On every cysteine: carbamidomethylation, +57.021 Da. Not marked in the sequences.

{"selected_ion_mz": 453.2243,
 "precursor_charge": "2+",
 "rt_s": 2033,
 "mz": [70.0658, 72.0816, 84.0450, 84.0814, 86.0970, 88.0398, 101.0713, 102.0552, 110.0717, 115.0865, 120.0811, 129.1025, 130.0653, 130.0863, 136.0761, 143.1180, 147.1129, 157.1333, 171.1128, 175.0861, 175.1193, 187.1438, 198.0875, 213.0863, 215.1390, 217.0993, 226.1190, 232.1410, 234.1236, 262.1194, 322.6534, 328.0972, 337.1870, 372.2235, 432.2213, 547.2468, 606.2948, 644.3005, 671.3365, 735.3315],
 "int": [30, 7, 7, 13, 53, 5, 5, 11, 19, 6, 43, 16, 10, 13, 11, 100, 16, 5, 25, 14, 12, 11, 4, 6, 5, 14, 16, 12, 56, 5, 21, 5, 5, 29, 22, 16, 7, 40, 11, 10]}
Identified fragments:
70.07  Imm-P
84.05  Imm-E-H2O
84.08  Imm-K-NH3
86.10  Imm-L/I
101.07  Imm-Q
102.06  Imm-E
129.10  y1-H2O
130.09  y1-NH3
143.12  a2
147.11  y1
171.11  b2
372.22  y3
606.29  y5
671.34  y6-CH4SO
735.33  y6
Best hit: GLESM[Oxidation]PQK - very strong, 98%
PTMs: oxidation on M5 | Chemical formula: C37H64N10O14S | Error: +1.8 ppm | Matched intensity: 48% | Backbone bonds with an ion: 4 of 7 | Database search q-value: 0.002 | Protein match: NADH dehydrogenase [ubiquinone] 1 beta subcomplex subunit 6 (ndub-6, Q23597) | Protein positions: 153-160 | Protein's organism: Caenorhabditis elegans | Neutral mass: 904.434 Da | Order not shown by the fragments: G1-L2, S4-M5, P6-Q7

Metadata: The study covers Caenorhabditis elegans and Homo sapiens. Digestion enzyme: trypsin. Recorded with HCD fragmentation (instrument: Q Exactive HF).